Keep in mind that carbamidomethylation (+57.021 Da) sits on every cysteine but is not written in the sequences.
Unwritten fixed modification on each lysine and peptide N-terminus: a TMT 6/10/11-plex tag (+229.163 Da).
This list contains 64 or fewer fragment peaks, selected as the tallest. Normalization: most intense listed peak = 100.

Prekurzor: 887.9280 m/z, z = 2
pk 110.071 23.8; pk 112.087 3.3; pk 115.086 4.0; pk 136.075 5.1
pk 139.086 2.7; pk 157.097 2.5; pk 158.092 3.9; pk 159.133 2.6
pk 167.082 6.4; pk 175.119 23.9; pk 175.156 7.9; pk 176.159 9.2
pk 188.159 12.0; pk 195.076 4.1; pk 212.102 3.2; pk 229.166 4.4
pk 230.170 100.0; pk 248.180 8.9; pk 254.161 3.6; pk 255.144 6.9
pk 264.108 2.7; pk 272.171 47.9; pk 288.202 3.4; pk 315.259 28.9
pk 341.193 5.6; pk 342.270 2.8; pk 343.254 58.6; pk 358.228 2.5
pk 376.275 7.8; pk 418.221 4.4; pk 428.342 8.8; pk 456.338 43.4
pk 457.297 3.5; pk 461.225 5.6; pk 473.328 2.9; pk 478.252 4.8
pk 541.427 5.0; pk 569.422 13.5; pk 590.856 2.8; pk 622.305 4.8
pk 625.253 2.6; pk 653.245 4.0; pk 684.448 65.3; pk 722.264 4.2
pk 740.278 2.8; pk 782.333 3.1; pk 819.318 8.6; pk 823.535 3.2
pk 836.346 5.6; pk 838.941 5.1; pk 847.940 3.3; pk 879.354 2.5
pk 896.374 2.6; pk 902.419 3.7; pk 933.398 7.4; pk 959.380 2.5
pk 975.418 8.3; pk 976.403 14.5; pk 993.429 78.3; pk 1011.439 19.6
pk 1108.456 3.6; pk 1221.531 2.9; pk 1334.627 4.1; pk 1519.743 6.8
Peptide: LLIDPNCSGHS(ph)PR
Chance of being right: 0.99
PTMs: phosphorylation on S11
Elemental formula: C69[13C]4H121N21[15N]O25PS
Theoretical neutral mass: 1773.8436 Da
Mass error: -1.2 ppm
Explained intensity: 73%
Bond coverage: 6 of 12
Protein: Microprocessor complex subunit DGCR8 (DGCR8, Q8WYQ5)
Residues: 85-97
Taxon: Homo sapiens
Neutral mass: 1773.841 Da
Residues whose order the peaks leave open: P5-S11
Ion assignments: whole tag = 230.17 | y9-H3PO4 = 993.43 | b4 = 684.45 | b1 = 343.25 | y2 = 272.17 | b2 = 456.34 | a1 = 315.26 | y1 = 175.12 | imm(H) = 110.07 | b3 = 569.42 | a2 = 428.34 | y2-NH3 = 255.14 | y3-H3PO4 = 341.19 | parent-H3PO4^2 = 838.94 | a3 = 541.43 | y4-H3PO4 = 478.25 | y6-H3PO4 = 622.31 | y12-H3PO4 = 1334.63 | PNCSGH internal = 653.25 | y1-NH3 = 158.09 | y2-H2O = 254.16 | y10-H3PO4 = 1108.46 | imm(R-NH3) = 112.09 | PN internal = 212.10 | y7-H3PO4 = 782.33 | y11-H3PO4 = 1221.53 | y8-H3PO4 = 896.37

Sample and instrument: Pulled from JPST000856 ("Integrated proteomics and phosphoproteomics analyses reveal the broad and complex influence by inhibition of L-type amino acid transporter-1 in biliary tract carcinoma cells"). Taxonomy: Homo sapiens. The sample: strain: KKU-100; material: biliary tract cancer cells; extract: IMAC phosphopeptide enrichment. Enzymatic digestion was performed using trypsin. Spectrometer: Q Exactive.